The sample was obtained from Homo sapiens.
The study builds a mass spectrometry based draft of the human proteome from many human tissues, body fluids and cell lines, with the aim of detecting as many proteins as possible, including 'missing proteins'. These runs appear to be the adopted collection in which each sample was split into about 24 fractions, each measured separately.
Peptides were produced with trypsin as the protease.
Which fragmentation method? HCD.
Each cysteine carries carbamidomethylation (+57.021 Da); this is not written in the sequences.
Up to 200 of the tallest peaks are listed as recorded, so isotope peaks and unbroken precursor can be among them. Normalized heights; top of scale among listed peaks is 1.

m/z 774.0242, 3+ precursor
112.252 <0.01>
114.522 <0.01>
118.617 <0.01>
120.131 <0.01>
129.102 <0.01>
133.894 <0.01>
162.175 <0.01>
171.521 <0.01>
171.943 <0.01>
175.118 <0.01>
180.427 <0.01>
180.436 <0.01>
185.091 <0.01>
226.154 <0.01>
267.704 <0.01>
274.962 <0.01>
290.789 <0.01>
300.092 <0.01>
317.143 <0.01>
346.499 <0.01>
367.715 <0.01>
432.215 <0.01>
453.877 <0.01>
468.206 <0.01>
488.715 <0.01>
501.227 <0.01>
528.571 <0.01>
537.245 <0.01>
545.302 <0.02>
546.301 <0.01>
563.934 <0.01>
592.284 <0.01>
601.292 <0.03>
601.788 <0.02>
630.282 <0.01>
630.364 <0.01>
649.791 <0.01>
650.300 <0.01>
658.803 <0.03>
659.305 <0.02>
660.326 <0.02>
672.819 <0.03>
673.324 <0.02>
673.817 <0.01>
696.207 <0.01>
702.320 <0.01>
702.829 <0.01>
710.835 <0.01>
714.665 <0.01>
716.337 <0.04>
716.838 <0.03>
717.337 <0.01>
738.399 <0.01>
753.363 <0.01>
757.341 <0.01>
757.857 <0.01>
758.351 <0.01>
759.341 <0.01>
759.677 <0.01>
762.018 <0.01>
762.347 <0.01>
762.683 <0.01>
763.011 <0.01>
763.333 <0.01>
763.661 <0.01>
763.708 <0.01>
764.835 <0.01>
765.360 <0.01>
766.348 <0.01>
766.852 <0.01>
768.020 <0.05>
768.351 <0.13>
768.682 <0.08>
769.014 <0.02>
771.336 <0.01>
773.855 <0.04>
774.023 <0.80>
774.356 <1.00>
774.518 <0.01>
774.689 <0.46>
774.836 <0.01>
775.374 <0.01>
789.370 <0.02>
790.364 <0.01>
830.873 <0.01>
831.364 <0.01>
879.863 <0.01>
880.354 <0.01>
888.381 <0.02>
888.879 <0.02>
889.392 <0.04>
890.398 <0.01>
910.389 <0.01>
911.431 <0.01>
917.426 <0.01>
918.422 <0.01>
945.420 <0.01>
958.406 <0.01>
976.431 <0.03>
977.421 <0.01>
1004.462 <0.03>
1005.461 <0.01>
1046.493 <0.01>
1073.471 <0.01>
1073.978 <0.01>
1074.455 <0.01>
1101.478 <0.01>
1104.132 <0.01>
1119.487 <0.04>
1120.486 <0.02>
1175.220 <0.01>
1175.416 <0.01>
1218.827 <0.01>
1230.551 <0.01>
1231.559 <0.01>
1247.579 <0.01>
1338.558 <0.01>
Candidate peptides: {"KTDRGTDDSPKDSQEDLQER": "near certain, 99%"}
Molecular formula: C91H150N30O41; Calculated mass: 2319.0575 Da; Precursor mass error: -2.9 ppm; Share of listed intensity explained: 91%; Bonds covered: 14 of 19; Order not fixed by the main ion series: K1-D3, G5-T6, Q18-E19
Peak labels: 175.118 y1, 185.091 internal SP, 226.154 internal PK, 432.215 y3, 488.715 b9 2+, 537.245 b10 2+, 545.302 y4, 546.301 y4 isotope, 592.284 b11-H2O 2+, 601.292 b11 2+, 601.788 b11 2+ isotope, 649.791 b12-H2O 2+, 658.803 b12 2+, 659.305 y17 3+, 660.326 y5, 672.819 y11 2+, 673.324 y11 2+ isotope, 702.320 b13 2+, 716.337 y12 2+, 716.838 y12 2+ isotope, 717.337 y12 2+ 2nd isotope, 757.341 b7-NH3, 758.351 b7-NH3 isotope, 764.835 y13-H2O 2+, 766.348 b14 2+, 766.852 b14 2+ isotope, 768.020 parent-H2O 3+, 768.351 parent-NH3 3+, 768.682 parent-NH3 3+ isotope, 769.014 parent-NH3 3+ 2nd isotope, 774.023 parent 3+, 774.356 parent 3+ isotope, 774.689 parent 3+ 2nd isotope, 789.370 y6, 830.873 b15 2+, 831.364 y14 2+, 879.863 b16-NH3 2+, 888.381 b16 2+, 888.879 b16 2+ isotope, 889.392 b8, 890.398 b8 isotope, 910.389 y16 2+, 917.426 y7, 918.422 y7 isotope, 958.406 b9-H2O, 976.431 b9, 1004.462 y8, 1005.461 y8 isotope, 1073.471 b10, 1101.478 y9-H2O, 1119.487 y9, 1120.486 y9 isotope, 1230.551 y10-NH3, 1231.559 y10-NH3 isotope, 1247.579 y10